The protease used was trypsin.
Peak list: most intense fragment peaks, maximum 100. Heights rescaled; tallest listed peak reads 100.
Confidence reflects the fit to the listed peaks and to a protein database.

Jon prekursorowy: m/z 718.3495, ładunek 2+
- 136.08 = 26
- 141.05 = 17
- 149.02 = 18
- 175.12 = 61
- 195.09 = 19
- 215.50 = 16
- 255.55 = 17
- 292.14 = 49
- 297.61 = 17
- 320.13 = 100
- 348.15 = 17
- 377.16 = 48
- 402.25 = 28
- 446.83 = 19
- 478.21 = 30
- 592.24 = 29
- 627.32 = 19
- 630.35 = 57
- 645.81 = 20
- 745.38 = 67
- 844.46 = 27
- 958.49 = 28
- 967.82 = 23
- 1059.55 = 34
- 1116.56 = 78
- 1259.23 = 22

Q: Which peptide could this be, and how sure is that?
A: [-17.0265]-QAHGTNVDVEQVR (prob. 0.99)

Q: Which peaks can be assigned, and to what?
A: 320.13 (b3), 1116.56 (y10), 745.38 (y6), 175.12 (y1), 630.35 (y5), 292.14 (a3), 377.16 (b4), 1059.55 (y9), 478.21 (b5), 592.24 (b6), 958.49 (y8), 402.25 (y3), 844.46 (y7), 627.32 (y11++)

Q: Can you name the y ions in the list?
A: y1, y3, y5, y6, y7, y8, y9, y10 and y11.

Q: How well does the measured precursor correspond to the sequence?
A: The computed m/z is 718.3499; the error is therefore -0.5 ppm.

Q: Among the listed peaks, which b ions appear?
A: b3, b4, b5 and b6.